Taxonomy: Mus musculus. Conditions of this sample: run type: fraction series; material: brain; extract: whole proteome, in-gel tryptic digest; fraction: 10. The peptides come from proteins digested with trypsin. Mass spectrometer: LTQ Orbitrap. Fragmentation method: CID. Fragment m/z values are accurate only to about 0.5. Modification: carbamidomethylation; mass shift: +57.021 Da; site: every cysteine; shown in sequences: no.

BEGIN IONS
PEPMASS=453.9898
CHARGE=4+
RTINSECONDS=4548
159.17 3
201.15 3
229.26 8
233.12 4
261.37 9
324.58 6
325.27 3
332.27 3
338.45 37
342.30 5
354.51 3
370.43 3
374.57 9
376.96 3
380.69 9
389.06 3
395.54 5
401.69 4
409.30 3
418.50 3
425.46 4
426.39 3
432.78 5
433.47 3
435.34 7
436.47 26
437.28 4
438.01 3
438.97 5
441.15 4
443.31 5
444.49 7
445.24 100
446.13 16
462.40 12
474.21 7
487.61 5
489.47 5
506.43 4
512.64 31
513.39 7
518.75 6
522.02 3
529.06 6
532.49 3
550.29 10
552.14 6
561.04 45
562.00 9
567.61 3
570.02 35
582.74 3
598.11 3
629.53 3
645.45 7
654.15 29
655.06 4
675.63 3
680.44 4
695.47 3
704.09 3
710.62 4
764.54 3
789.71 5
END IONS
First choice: FLDLWNTFLLEHHK (0.99)
Modified residues: none
Elemental formula: C88H125N21O21
Monoisotopic mass: 1811.9359 Da
Error: -3.2 ppm
Explained intensity: 40%
Bonds covered: 5 of 13
Source protein: DCN1-like protein 2 (Dcun1d2, Q8BZJ7)
Species: Mus musculus
Peak assignments:
159.17 immonium W
261.37 b2
338.45 b5++
374.57 y9-H2O+++
380.69 y9+++
462.40 y7++
489.47 b4
512.64 y8++ or y12-H2O+++
550.29 y4
561.04 y9-H2O++
570.02 y9++
654.15 y10-H2O++
675.63 b5